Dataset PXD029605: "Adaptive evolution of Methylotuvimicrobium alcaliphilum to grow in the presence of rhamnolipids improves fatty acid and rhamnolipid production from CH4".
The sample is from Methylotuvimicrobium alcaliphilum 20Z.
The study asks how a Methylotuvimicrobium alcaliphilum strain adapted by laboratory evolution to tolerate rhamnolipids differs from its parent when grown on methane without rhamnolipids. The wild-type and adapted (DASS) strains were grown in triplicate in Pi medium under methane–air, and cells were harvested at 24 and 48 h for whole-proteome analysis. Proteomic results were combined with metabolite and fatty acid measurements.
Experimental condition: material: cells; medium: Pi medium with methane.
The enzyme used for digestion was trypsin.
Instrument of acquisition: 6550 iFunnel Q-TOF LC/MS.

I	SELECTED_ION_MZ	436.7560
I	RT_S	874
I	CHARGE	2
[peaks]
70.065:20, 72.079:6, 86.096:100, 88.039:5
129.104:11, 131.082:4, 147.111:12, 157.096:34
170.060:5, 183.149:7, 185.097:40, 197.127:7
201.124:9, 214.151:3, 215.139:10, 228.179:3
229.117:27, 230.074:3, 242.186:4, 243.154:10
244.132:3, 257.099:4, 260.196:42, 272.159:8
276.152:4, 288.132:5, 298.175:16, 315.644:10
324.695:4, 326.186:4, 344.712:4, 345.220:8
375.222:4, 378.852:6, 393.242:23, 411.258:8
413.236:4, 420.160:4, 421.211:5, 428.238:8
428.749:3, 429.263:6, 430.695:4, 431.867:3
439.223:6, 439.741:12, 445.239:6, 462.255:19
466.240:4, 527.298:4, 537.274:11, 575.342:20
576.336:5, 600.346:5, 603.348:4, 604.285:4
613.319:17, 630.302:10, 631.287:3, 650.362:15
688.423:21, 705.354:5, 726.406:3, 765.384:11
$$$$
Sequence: LPSLSLDK (80%); alternatively LPSLSDLK (5%)
Precursor neutral mass: 871.497 Da
Assigned peaks under the best match:
| m/z | ion |
|---|---|
| 70.065 | immonium P |
| 86.096 | immonium L/I |
| 88.039 | immonium D |
| 147.111 | y1 |
| 183.149 | a2 |
| 244.132 | y2-H2O |
| 298.175 | b3 |
| 375.222 | y3 |
| 411.258 | b4 |
| 428.238 | prec-NH3(2+) |
| 462.255 | y4 |
| 575.342 | y5 |
| 613.319 | int. PSLSLD |
| 726.406 | b7 |